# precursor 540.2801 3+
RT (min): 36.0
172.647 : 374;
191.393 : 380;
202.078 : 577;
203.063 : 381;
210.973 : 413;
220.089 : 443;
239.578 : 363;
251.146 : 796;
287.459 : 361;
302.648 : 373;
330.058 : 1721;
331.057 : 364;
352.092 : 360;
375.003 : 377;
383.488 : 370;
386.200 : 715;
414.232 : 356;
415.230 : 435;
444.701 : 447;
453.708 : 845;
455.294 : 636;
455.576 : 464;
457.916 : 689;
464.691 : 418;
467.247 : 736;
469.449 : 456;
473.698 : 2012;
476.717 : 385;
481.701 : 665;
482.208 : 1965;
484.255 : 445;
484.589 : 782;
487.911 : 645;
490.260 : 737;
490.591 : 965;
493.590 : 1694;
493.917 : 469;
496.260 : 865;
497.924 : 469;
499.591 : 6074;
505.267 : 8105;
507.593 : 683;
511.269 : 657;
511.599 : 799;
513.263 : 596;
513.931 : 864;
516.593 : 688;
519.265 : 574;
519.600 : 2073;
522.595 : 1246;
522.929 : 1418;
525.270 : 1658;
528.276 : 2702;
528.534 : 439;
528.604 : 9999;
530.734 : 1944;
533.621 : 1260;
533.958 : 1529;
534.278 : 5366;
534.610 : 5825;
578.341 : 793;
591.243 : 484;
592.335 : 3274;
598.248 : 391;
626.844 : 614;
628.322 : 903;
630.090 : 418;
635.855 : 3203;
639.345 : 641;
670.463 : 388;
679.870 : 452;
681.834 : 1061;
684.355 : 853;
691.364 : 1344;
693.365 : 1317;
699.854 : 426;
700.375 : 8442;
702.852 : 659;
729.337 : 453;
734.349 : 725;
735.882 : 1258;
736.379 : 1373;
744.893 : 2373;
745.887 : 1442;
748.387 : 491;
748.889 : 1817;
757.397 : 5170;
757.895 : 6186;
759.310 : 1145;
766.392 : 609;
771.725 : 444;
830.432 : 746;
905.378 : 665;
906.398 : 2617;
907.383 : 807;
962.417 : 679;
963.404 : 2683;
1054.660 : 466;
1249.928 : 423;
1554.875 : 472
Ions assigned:
ion	m/z
y(2)-H2O	202.078
y(2)-NH3	203.063
y(2)	220.089
b(4)	386.200
b(8)^2+	414.232
y(9)^2+	496.260
p-H2O^3+	534.278
p-NH3^3+	534.610
b(11)^2+	592.335
b(12)-H2O^2+	626.844
b(6)	628.322
b(12)^2+	635.855
y(12)^2+	681.834
b(13)-H2O^2+	691.364
b(13)^2+	700.375
y(13)^2+	745.887
b(14)-H2O^2+	748.387
b(14)-NH3^2+	748.889
b(14)^2+	757.397
b(14)^2+ isotope	757.895
Rank 1: AGKELEKAKEVSENS (confident)
Mods: none | Calculated mass: 1617.8210 Da | Explained intensity: 35% | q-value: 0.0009 | Protein match: Cas scaffolding protein family member 4 (CASS4, Q9NQ75) | Residues: 362-376 | Species: Homo sapiens | Measured neutral mass: 1617.818 Da | Order not shown by the fragments: A1-G2, L5-E6, K7-A8, K9-V11

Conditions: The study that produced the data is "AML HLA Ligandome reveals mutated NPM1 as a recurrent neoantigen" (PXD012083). Origin (species): Homo sapiens. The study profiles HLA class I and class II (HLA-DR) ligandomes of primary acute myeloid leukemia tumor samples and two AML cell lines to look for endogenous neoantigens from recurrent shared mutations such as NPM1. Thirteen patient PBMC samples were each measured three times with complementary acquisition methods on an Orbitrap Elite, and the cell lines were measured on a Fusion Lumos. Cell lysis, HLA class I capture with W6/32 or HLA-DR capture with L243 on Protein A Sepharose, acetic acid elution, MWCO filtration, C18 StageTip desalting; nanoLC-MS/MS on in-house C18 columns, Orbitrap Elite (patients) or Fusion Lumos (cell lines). Sample conditions: material: peripheral blood mononuclear cells; clinical group: acute myeloid leukemia; extract: HLA-bound peptides (immunoprecipitation). The peptides were measured without protease digestion. These are CID spectra.